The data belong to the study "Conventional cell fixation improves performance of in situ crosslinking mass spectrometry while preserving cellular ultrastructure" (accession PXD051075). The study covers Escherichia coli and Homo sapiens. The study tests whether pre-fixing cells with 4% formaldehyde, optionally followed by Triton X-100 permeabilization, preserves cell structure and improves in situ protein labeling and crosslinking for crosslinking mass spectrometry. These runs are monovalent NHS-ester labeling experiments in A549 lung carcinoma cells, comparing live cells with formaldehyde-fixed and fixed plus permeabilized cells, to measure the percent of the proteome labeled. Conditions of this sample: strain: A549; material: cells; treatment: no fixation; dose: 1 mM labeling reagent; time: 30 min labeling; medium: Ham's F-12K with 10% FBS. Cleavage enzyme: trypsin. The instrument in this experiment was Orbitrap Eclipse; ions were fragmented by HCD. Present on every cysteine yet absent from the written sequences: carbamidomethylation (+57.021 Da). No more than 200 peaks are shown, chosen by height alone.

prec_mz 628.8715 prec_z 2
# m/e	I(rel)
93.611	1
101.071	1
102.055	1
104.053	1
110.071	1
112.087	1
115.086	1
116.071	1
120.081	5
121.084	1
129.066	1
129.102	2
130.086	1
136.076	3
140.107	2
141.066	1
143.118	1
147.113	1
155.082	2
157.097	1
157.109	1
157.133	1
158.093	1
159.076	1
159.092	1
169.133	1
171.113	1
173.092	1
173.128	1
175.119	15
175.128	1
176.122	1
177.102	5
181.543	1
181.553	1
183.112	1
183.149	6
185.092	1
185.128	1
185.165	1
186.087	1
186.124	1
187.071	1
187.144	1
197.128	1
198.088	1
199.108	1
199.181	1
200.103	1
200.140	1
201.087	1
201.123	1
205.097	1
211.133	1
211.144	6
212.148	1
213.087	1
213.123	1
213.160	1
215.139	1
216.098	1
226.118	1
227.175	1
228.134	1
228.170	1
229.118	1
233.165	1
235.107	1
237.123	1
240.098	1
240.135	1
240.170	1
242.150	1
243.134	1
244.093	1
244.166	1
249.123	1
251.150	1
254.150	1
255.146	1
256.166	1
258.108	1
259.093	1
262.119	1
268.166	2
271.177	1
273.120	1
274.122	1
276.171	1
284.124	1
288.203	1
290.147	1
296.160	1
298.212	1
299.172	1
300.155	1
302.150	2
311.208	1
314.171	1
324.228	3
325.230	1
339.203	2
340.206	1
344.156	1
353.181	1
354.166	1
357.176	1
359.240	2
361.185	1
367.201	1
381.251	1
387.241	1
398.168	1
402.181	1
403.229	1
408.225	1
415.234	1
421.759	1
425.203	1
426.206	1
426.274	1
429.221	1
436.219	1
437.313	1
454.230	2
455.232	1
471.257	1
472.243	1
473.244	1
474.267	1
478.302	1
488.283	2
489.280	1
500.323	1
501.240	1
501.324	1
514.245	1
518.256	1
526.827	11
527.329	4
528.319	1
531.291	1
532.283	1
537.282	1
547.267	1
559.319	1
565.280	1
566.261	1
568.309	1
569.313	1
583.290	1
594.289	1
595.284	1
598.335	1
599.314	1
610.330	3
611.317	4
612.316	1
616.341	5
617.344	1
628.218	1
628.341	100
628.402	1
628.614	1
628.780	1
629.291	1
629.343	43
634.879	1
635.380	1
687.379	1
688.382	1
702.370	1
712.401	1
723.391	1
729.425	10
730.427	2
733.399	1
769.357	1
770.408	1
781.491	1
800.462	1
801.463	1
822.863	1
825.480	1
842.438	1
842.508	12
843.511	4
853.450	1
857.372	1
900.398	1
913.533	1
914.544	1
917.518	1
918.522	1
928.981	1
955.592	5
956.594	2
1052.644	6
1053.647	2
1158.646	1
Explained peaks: 101.071 imm. Q | 102.055 imm. E | 112.087 imm. R-NH3 | 120.081 imm. F | 121.084 imm. F 13C | 157.109 y1-H2O+ | 157.133 int AL-CO | 158.093 y1-NH3+ | 173.092 int EA-CO | 175.119 y1+ | 176.122 y1+ 13C | 177.102 a2+ | 183.149 int PL-CO | 185.128 int AL | 199.181 int LL-CO | 201.087 int EA | 205.097 b2+ | 211.144 int PL | 212.148 int PL 13C | 227.175 int LL | 240.098 int QE-H2O | 242.150 int LQ | 258.108 int QE | 271.177 y2-NH3+ | 288.203 y2+ | 296.160 int EAL-H2O | 302.150 b3+ | 314.171 int EAL | 324.228 int PLL | 325.230 int PLL 13C | 359.240 y3+ | 387.241 a4+ | 415.234 b4+ | 421.759 y7++ | 437.313 int PLLL | 471.257 y4-NH3+ | 478.302 y8++ | 488.283 y4+ | 500.323 a5+ | 501.324 a5+ 13C | 526.827 y9++ | 527.329 y9++ 13C | 528.319 b5+ | 598.335 y5-H2O+ | 599.314 y5-NH3+ | 616.341 y5+ | 617.344 y5+ 13C | 712.401 y6-NH3+ | 729.425 y6+ | 730.427 y6+ 13C | 825.480 y7-NH3+ | 842.508 y7+ | 843.511 y7+ 13C | 955.592 y8+ | 956.594 y8+ 13C | 1052.644 y9+ | 1053.647 y9+ 13C
Peptide call: GFPLLLQEALR 0.99
Modified residues: none
Formula: C59H97N15O15
Precursor mass error: -0.3 ppm
Explained intensity: 36%
Bond coverage: 9 of 10
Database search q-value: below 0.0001
Protein: Kinesin-like protein KIFC3 (KIFC3, Q9BVG8)
Protein positions: 391-401
Precursor neutral mass: 1255.728 Da
Residues the ladder does not order: G1-F2